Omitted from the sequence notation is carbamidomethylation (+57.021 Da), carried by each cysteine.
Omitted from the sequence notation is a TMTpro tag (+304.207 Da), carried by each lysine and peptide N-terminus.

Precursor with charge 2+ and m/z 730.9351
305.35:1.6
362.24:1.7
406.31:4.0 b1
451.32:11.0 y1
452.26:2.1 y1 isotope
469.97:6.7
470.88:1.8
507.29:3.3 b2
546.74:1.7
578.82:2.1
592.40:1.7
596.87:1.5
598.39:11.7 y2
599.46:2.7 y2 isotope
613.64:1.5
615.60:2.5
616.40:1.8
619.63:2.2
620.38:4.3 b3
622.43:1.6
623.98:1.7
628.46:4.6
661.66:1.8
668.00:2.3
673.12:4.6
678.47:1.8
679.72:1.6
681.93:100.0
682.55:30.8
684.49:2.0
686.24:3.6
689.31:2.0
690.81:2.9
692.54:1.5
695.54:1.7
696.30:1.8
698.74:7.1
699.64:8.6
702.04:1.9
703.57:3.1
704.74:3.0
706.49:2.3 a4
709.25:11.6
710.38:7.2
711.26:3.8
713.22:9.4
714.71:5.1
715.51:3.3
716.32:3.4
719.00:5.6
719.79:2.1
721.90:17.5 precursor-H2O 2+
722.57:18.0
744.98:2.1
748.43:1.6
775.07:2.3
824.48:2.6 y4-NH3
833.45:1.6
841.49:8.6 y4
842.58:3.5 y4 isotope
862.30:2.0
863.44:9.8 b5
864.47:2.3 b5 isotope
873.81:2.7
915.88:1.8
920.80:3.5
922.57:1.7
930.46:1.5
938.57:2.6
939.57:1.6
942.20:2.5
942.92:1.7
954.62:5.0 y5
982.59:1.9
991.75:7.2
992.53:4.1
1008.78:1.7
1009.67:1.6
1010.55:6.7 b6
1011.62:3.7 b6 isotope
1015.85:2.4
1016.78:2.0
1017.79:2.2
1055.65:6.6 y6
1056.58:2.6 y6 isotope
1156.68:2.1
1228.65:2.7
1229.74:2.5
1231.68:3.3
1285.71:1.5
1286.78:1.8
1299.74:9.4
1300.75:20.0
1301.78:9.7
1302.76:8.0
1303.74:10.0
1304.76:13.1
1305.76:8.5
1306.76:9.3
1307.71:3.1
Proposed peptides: {"TTLNEFK": 0.90}
Mods: only the fixed ones
Formula: C54[13C]14H111N11[15N]4O19
Calculated mass: 1459.8532 Da
Mass error: +1.7 ppm
Source protein: Serine/threonine-protein kinase RIO3 (Riok3, D3ZND9)
Position in protein: 294-300
Neutral mass: 1459.856 Da
Stretches of unproven order: N4-E5

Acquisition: The sample is from Rattus norvegicus. Sample conditions: material: neurointermediate lobe of pituitary; strain: Sprague Dawley; fraction: 10. Digestion enzyme: trypsin. For these measurements the instrument was Orbitrap Fusion Lumos and fragmentation was done by CID. Fragments were measured at unit resolution, so match them within 0.5 m/z.